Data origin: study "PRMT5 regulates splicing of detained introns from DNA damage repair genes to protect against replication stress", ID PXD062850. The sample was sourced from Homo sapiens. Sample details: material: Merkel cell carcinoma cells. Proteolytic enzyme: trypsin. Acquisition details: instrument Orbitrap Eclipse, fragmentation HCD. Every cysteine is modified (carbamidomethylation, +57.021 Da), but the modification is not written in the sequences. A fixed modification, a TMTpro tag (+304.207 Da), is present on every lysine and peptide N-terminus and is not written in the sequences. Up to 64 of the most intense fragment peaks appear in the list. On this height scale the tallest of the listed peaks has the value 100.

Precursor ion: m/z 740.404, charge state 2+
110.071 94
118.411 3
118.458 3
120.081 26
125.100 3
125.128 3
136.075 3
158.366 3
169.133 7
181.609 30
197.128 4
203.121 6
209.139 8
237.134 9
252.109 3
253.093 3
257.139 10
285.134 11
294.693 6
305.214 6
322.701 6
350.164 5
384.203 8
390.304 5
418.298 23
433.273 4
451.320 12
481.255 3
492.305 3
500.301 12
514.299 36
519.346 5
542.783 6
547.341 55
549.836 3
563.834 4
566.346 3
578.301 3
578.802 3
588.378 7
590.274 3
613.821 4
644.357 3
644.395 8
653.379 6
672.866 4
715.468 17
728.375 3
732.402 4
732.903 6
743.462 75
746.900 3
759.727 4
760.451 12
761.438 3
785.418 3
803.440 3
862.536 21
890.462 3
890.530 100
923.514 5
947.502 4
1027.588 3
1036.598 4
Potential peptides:
1. IEPVFHVMGF (very strong, 98%)
Mods: only the fixed ones; Formula: C65[13C]7H107N13[15N]2O16S; Matched intensity: 73%; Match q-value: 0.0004; Order not shown by the fragments: M8-F10
Matched peaks:
110.071 94 imm(H)
118.411 3 none
118.458 3 none
120.081 26 imm(F)
125.100 3 none
125.128 3 none
136.075 3 none
158.366 3 none
169.133 7 internal PV-28
181.609 30 none
197.128 4 internal PV
203.121 6 none
209.139 8 internal HV-28
237.134 9 internal HV
252.109 3 none
253.093 3 none
257.139 10 internal FH-28
285.134 11 internal FH
294.693 6 none
305.214 6 intact tag
322.701 6 none
350.164 5 none
384.203 8 internal VFH
390.304 5 a1
418.298 23 b1
433.273 4 none
451.320 12 none
481.255 3 internal PVFH
492.305 3 none
500.301 12 none
514.299 36 b6^2
519.346 5 a2
542.783 6 none
547.341 55 b2
549.836 3 none
563.834 4 b7^2
566.346 3 none
578.301 3 none
578.802 3 none
588.378 7 none
590.274 3 y5
613.821 4 none
644.357 3 none
644.395 8 b3
653.379 6 none
672.866 4 none
715.468 17 a4
728.375 3 none
732.402 4 none
732.903 6 none
743.462 75 b4
746.900 3 none
759.727 4 none
760.451 12 none
761.438 3 none
785.418 3 none
803.440 3 none
862.536 21 a5
890.462 3 none
890.530 100 b5
923.514 5 none
947.502 4 none
1027.588 3 b6
1036.598 4 none